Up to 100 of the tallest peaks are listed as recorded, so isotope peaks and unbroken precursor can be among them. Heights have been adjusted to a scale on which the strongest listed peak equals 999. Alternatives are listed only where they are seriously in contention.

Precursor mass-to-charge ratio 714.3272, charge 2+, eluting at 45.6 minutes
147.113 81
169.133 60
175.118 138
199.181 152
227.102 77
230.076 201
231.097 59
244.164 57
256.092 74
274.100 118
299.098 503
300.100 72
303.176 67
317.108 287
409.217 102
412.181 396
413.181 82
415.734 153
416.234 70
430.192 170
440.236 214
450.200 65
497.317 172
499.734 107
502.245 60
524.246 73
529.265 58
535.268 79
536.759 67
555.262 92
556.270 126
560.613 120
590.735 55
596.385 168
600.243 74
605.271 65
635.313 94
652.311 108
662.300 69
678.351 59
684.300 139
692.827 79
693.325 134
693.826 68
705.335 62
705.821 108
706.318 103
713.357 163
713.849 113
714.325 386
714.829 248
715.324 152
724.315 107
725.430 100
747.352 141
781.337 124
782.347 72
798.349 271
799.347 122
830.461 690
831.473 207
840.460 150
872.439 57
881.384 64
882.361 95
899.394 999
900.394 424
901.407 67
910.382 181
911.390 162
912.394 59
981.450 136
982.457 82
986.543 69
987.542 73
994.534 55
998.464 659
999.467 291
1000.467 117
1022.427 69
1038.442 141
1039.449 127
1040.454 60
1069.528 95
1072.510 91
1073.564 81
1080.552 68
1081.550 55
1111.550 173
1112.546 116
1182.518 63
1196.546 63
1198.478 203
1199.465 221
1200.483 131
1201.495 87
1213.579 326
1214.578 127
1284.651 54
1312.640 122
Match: (carb)-DASLVTNEDHQR
ID confidence: 99%
Chemical formula: C56H90N20O24
Calculated monoisotopic mass: 1426.6437 Da
Precursor mass error: -2.7 ppm
Intensity explained: 48%
Bond coverage: 11 of 11
Taxon: Homo sapiens
Measured neutral mass: 1426.640 Da
Order not fixed by the main ion series: none
Ions assigned: 175.118 y_1 | 230.076 b_2 | 299.098 b_3-H2O | 300.100 b_3-H2O iso1 | 303.176 y_2 | 317.108 b_3 | 412.181 b_4-H2O | 413.181 b_4-H2O iso1 | 430.192 b_4 | 440.236 y_3 | 450.200 y_7^2 | 499.734 y_8^2 | 529.265 b_5 | 555.262 y_4 | 556.270 y_9^2 | 635.313 y_11^2 | 684.300 y_5 | 705.821 precursor-NH3^2 | 706.318 precursor-NH3^2 iso1 | 714.325 precursor^2 | 714.829 precursor^2 iso1 | 798.349 y_6 | 799.347 y_6 iso1 | 881.384 y_7-H2O | 882.361 y_7-NH3 | 899.394 y_7 | 900.394 y_7 iso1 | 998.464 y_8 | 999.467 y_8 iso1 | 1000.467 y_8 iso2 | 1111.550 y_9 | 1112.546 y_9 iso1

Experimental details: Source organism: Homo sapiens. Conditions of this sample: strain: NB4; material: cells; medium: RPMI-1640; method: label-free nanoLC-MS/MS, Q Exactive, Top10 HCD. The peptides come from proteins digested with trypsin. The technique used to fragment the peptides was HCD.